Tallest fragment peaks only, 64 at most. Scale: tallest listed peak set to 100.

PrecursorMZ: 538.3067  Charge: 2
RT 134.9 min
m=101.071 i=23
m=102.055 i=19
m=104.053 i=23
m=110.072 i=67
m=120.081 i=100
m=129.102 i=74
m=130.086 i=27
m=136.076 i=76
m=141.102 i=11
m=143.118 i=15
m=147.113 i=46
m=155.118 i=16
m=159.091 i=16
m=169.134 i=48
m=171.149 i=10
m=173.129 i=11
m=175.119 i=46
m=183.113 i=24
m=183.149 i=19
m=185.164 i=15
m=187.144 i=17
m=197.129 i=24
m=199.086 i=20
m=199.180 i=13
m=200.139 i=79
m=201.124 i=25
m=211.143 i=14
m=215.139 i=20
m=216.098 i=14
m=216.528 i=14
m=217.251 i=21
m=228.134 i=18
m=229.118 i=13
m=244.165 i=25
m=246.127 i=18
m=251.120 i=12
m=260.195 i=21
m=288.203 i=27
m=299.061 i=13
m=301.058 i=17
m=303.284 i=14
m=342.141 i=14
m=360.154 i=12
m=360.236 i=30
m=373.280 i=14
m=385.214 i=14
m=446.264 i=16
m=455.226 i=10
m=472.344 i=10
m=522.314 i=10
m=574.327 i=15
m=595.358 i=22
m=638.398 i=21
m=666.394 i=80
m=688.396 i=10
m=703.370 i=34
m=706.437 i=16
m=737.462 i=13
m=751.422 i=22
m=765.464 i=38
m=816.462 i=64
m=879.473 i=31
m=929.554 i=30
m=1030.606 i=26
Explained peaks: {"y1 +R": 175.12, "y2 +I": 288.20, "y4 +HP": 522.31, "y6 +TQ": 751.42, "y7 +Q": 879.47, "b2 +PV": 197.13, "a2": 169.13, "imm(Q)": 101.07, "imm(H)": 110.07}
Matches:
#1 PVQTQHPIR	0.45

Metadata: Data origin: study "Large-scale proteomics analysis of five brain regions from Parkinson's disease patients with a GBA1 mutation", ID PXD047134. Organism of origin: Homo sapiens. The protease here was trypsin. Tandem mass spectra were obtained on Q Exactive HF by means of HCD fragmentation.